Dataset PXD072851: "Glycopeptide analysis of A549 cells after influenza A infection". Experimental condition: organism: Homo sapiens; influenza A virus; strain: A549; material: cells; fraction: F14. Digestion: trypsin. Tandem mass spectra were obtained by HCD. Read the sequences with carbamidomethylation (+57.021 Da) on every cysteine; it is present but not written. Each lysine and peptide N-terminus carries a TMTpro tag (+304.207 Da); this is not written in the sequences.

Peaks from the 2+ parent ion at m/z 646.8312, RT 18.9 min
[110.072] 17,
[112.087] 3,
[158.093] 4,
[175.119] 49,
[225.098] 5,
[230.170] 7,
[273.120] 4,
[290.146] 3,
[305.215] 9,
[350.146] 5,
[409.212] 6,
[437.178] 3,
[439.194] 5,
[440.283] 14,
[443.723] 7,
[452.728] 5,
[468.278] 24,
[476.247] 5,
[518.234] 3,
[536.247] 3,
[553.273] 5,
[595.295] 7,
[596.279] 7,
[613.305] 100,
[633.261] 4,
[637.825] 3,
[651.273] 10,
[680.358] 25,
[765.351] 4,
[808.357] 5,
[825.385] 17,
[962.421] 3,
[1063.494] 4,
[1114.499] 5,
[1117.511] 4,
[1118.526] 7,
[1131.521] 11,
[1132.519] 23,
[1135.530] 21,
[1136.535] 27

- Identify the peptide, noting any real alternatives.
  YPDHSVDR
Estimated confidence: secure

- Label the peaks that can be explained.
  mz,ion
110.07,imm H
112.09,imm R-NH3
158.09,y1-NH3+
175.12,y1+
225.10,internal HS
273.12,y2-NH3+
290.15,y2+
305.22,whole tag
350.15,internal PDH
409.21,b4++
437.18,internal PDHS
439.19,internal DHSV
440.28,a1+
443.72,b5-H2O++
452.73,b5++
468.28,b1+
476.25,y4+
536.25,internal PDHSV
595.30,y5-H2O+
596.28,y5-NH3+
613.31,y5+
637.83,prec-H2O++
651.27,internal PDHSVD
680.36,b3+
808.36,y7-NH3+
825.39,y7+

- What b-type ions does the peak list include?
  b1, b3, b4 and b5.

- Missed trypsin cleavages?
  Missed cleavages: none.

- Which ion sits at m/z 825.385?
  m/z 825.385 represents y7+, namely the last 7 residues (PDHSVDR), charge 1+.